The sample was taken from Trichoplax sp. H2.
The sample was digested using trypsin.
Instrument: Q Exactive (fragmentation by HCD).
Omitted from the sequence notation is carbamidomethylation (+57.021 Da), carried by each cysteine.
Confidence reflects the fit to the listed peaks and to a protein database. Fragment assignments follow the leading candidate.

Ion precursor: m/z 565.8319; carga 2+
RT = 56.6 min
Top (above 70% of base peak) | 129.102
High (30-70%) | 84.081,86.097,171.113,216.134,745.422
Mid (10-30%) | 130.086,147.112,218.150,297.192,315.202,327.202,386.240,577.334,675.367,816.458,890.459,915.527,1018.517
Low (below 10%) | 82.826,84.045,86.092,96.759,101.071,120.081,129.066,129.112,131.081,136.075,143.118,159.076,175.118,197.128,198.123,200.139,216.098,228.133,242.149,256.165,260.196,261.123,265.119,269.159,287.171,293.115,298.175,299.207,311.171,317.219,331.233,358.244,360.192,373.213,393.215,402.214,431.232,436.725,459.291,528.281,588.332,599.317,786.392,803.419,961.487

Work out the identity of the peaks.
147.112,y1 +K
218.150,y2 +A
317.219,y3 +V
577.334,y5 +PY
745.422,y7 +PA
373.213,y7^2
816.458,y8 +A
915.527,y9 +V
216.134,b2 +SK
315.202,b3 +V
386.240,b4 +A
242.149,b5^2 +P
129.102,y1-H2O
130.086,y1-NH3
200.139,y2-H2O
299.207,y3-H2O
198.123,b2-H2O
297.192,b3-H2O
298.175,b3-NH3
358.244,a4
360.192,int. PYV
528.281,int. PAPYV
599.317,int. PAPYVA
84.081,immonium K-NH3
136.075,immonium Y

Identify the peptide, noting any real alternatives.
SKVAPAPYVAK
Confidence in the match: secure
Apparently also in the isolation window: LGASQSEQIAK [z=2] - b2 171.113, y3 331.233, y4 459.291, y5 588.332, y6 675.367, y7 803.419, y8 890.459, y9 961.487, y10 1018.517